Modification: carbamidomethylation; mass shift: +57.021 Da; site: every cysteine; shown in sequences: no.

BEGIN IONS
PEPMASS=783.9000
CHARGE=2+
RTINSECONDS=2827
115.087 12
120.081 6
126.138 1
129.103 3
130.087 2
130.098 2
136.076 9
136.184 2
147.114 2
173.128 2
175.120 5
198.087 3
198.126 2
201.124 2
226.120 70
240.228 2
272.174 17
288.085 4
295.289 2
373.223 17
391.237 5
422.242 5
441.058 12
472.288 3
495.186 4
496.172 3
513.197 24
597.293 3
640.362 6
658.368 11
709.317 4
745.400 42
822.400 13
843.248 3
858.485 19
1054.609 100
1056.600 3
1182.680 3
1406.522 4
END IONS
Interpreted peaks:
internal-IS-28	173.128
y1	175.120
internal-PQ-28	198.126
internal-IS	201.124
internal-PQ	226.120
y2	272.174
b3	288.085
y3	373.223
internal-PQPV	422.242
y4	472.288
b5-18	495.186
b5-17	496.172
b5	513.197
y11^2	640.362
y5	658.368
b7	709.317
y6	745.400
b8	822.400
y7	858.485
y9	1054.609
y10	1182.680
Candidates, best first:
#1 DGDPQPVISWVTPR: near certain, 99%
Error: +1.0 ppm
Protein's organism: Homo sapiens
Order taken from the database: D1-D3, P6-V7

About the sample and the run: Organism(s): Homo sapiens. MS2 fragmentation method: HCD.